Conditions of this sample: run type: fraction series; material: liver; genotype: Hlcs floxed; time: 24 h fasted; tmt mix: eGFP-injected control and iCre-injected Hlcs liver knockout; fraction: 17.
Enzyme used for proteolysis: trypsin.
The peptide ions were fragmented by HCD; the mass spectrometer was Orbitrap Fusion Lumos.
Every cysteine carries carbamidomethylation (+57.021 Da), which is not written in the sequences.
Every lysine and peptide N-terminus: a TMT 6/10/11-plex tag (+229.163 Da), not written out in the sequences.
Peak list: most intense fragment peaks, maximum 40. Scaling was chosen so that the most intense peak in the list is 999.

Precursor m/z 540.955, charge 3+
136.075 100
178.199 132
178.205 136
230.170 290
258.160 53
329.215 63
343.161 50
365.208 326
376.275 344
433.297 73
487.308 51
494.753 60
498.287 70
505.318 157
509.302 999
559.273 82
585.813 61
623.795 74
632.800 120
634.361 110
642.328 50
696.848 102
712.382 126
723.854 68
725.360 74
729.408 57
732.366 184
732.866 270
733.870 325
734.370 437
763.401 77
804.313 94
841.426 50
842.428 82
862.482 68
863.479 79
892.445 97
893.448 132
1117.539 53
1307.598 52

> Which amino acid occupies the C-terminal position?
Lysine, written K.

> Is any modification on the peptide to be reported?
No, none.

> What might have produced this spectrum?
ERVDEEEEK
Confidence in the match: 0.99
Next best: none

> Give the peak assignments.
230.170: whole tag | 258.160: b2^2 | 365.208: b4^2 | 376.275: y1 | 487.308: y2-H2O | 498.287: b2-NH3 | 505.318: y2 | 634.361: y3 | 712.382: b4-NH3 | 729.408: b4 | 763.401: y4 | 841.426: b5-NH3 | 892.445: y5

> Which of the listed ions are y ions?
y1, y2, y3, y4 and y5.

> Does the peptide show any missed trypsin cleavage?
missed=1; after R2.